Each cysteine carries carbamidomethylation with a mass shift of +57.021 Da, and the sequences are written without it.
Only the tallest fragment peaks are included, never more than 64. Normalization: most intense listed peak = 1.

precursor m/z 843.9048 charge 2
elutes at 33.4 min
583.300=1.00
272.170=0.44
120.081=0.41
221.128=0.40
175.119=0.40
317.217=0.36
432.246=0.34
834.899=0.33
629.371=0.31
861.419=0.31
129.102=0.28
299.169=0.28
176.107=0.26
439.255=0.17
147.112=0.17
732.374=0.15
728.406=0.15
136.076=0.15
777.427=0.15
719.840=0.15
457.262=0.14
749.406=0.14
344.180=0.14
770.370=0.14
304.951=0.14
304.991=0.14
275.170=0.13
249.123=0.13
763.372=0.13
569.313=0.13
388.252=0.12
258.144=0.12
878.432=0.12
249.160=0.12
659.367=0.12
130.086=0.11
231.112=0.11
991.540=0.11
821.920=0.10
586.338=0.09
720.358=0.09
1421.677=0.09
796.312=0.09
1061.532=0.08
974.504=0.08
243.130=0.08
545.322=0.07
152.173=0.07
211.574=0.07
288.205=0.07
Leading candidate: FTGTDSSIEYSARPR - 0.99
PTMs: none
Formula: C72H111N21O26
Calculated mass: 1685.8009 Da
Precursor mass error: -3.5 ppm
Bonds covered: 9 of 14
Neutral mass: 1685.795 Da
Identified fragments:
| m/z | ion |
|---|---|
| 120.081 | immonium F |
| 136.076 | immonium Y |
| 175.119 | y1 |
| 221.128 | a2 |
| 231.112 | b2-H2O |
| 249.123 | b2 |
| 272.170 | y2 |
| 569.313 | y5-NH3 |
| 583.300 | y10++ |
| 586.338 | y5 |
| 719.840 | y13++ |
| 732.374 | y6-NH3 |
| 749.406 | y6 |
| 770.370 | y14++ |
| 834.899 | precursor-H2O++ |
| 861.419 | y7-NH3 |
| 878.432 | y7 |
| 974.504 | y8-NH3 |
| 991.540 | y8 |
| 1061.532 | y9-NH3 |
| 1421.677 | y13-NH3 |

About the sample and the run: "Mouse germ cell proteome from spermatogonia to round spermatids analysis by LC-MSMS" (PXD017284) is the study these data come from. This sample is of Mus musculus origin. The sample: material: male germ cells; fraction: fraction 2. The sample was digested using trypsin. Peptides were fragmented with HCD and the spectra were recorded on Q Exactive HF.